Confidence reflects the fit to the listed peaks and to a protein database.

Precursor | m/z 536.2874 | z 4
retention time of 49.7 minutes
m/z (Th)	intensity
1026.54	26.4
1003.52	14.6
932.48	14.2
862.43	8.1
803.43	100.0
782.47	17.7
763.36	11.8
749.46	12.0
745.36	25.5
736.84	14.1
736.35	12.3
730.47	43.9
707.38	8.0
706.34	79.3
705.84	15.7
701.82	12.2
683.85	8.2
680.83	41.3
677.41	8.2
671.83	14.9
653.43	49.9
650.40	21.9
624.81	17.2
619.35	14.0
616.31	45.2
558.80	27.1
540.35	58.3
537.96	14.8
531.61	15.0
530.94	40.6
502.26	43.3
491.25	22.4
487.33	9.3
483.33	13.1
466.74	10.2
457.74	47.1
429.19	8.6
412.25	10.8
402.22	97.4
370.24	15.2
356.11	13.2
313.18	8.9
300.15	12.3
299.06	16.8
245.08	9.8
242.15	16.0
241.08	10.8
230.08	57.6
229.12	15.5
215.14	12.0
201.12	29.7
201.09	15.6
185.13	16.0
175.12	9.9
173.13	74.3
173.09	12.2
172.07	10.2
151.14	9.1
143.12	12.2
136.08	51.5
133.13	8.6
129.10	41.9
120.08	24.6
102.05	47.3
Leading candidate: KLQLGIEEDLAEPSKSQTR
ID confidence: 0.99
Other possibilities: none
PTMs: none; Elemental formula: C91H156N26O33; Precursor mass error: -5.7 ppm; Bonds covered: 13 of 18; Protein's organism: Homo sapiens; Residues the ladder does not order: K1-Q3, P13-S14, S16-T18
Peak labels: 102.05 = imm(E) | 173.09 = internal AE-CO | 175.12 = y1 | 185.13 = internal LA | 201.09 = internal AE | 201.12 = internal DL-CO | 229.12 = internal DL | 242.15 = internal LQ | 245.08 = internal ED | 300.15 = internal GIE | 313.18 = internal PSK | 370.24 = b3 | 402.22 = y7²⁺ | 429.19 = internal GIEE | 457.74 = y8-H2O²⁺ | 466.74 = y8²⁺ | 483.33 = b4 | 491.25 = y4 | 502.26 = y9²⁺ | 540.35 = b5 | 558.80 = y10²⁺ | 616.31 = y11²⁺ | 619.35 = y5 | 653.43 = b6 | 671.83 = y12-H2O²⁺ | 680.83 = y12²⁺ | 736.35 = y13-H2O²⁺ | 736.84 = y13-NH3²⁺ | 745.36 = y13²⁺ | 782.47 = b7 | 803.43 = y7 | 932.48 = y8 | 1003.52 = y9 | 1026.54 = b9

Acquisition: Source species: Homo sapiens. Recorded for this sample: extract: whole proteome; method: triplex SILAC (light/medium/heavy), basic reversed-phase fractionation, Q Exactive; silac mix: light lenalidomide 1 uM, medium lenalidomide 10 uM, heavy DMSO; fraction: 23. The digest was prepared with trypsin. Fragmentation: HCD.